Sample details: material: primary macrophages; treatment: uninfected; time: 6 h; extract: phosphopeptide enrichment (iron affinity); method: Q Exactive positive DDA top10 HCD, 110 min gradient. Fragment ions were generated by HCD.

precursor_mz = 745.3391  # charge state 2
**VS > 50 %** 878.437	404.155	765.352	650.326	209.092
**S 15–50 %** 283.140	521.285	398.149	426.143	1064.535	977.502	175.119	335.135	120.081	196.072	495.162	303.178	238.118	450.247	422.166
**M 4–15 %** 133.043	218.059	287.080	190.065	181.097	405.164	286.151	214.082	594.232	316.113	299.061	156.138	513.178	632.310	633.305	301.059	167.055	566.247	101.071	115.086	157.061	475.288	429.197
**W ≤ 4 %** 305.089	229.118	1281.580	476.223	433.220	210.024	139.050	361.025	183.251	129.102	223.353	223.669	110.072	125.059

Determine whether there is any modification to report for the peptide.
Yes. The peptide carries the following: cyclisation to pyroglutamate on the N-terminus and carbamidomethylation on C4.

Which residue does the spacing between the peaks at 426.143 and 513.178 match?
Taking the difference yields 87.035, in agreement with serine (S), residue mass 87.032.

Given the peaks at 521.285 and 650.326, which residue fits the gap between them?
For a gap of 129.041, the match is glutamate (E), with residue mass 129.043.

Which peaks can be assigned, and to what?
101.071: immonium Q; 120.081: immonium F; 133.043: immonium C(cam); 175.119: y1; 181.097: a2; 190.065: int(GC[+57.0215]-CO); 209.092: b2; 218.059: int(GC[+57.0215]); 229.118: int(LD); 238.118: a3; 286.151: y2-NH3; 287.080: int(GC[+57.0215]S-H2O); 303.178: y2; 305.089: int(GC[+57.0215]S); 316.113: int(DEA); 398.149: a4; 426.143: b4; 429.197: int(LDEA); 433.220: y3-NH3; 450.247: y3; 495.162: b5-H2O; 513.178: b5; 521.285: y4; 594.232: b6-H2O; 632.310: y5-H2O; 633.305: y5-NH3; 650.326: y5; 765.352: y6; 878.437: y7; 977.502: y8; 1064.535: y9; 1281.580: y11

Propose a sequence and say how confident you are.
[-17.0265]-QPGC[+57.0215]SVLDEAFQR (0.99)